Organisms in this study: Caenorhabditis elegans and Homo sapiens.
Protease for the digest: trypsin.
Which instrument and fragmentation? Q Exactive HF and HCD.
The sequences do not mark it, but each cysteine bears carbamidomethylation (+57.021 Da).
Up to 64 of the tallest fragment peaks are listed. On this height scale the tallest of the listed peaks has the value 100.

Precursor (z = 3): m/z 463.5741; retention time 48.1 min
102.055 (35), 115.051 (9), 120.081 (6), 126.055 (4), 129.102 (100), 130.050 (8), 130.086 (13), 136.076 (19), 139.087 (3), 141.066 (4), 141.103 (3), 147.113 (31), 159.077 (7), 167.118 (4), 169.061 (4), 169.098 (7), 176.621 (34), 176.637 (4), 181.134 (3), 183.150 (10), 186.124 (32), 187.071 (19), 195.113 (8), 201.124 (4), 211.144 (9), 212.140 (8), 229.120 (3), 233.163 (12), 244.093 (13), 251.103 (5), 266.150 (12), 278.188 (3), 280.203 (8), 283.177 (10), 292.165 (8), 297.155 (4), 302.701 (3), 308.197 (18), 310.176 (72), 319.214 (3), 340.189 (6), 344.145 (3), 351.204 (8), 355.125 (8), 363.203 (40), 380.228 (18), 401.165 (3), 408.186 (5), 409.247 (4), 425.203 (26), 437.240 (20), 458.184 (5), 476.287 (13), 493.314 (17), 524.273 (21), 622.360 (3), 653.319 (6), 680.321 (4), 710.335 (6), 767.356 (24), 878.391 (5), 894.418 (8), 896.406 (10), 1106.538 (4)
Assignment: GKPPIEGGEVDYK
Estimated probability: 0.99
Elemental formula: C62H97N15O21
Intensity explained: 81%
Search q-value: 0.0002
Order not fixed by the main ion series: G1-K2
Peaks accounted for: 147.113 [y1], 310.176 [y2], 425.203 [y3], 524.273 [y4], 653.319 [y5], 710.335 [y6], 767.356 [y7], 896.406 [y8], 1106.538 [y10], 186.124 [b2], 283.177 [b3], 380.228 [b4], 493.314 [b5], 622.360 [b6], 340.189 [b7++], 129.102 [y1-H2O], 130.086 [y1-NH3], 292.165 [y2-H2O], 878.391 [y8-H2O], 169.098 [b2-NH3], 266.150 [b3-NH3], 363.203 [b4-NH3], 476.287 [b5-NH3], 115.051 [int(GG)], 159.077 [int(EG-CO)], 167.118 [int(PP-CO)], 169.061 [int(EG-H2O)], 183.150 [int(PI-CO)], 187.071 [int(EG)], 195.113 [int(PP)], 201.124 [int(EV-CO)], 211.144 [int(PI)], 229.120 [int(EV)], 244.093 [int(EGG)], 308.197 [int(PPI)], 344.145 [int(EVD)], 401.165 [int(GEVD)], 437.240 [int(PPIE)], 102.055 [imm E], 136.076 [imm Y]